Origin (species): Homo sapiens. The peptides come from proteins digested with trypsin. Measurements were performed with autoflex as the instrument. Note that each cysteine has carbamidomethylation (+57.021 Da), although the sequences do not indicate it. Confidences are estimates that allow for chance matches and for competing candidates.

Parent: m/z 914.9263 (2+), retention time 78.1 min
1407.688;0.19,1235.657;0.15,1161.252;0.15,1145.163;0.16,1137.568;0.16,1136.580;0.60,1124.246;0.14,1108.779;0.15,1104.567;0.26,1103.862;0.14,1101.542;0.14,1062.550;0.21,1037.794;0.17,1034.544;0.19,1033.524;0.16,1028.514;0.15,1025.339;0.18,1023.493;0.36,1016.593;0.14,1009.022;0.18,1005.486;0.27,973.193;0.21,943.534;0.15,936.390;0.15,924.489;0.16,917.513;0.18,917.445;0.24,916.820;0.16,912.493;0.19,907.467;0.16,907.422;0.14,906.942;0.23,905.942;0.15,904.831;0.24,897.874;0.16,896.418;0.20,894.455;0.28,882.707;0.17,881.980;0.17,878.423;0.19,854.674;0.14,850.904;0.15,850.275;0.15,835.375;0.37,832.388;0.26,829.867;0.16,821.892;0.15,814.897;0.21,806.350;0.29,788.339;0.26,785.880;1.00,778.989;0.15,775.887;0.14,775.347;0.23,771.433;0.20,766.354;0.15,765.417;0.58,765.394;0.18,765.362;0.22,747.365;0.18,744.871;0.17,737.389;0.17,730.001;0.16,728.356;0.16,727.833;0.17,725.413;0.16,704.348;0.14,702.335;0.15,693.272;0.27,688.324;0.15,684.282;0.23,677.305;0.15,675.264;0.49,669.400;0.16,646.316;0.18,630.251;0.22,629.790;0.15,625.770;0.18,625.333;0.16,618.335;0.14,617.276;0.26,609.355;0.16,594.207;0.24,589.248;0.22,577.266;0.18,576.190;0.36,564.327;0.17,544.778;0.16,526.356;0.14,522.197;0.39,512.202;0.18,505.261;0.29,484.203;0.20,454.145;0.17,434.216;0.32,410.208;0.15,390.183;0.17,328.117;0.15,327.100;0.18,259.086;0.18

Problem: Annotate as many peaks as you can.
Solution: 505.26 y5; 618.34 y6; 765.42 y7; 894.46 y8; 1023.49 y9; 1136.58 y10; 1235.66 y11; 1407.69 y13; 704.35 y13^2; 785.88 y14^2; 594.21 b5; 693.27 b6; 806.35 b7; 1005.49 y9-18; 576.19 b5-18; 675.26 b6-18; 788.34 b7-18

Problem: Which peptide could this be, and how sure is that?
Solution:
1. EEYN[Deamidated]GVIEEFLATGEK, probability 98%

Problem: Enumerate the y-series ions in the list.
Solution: y5, y6, y7, y8, y9, y10, y11, y13 and y14.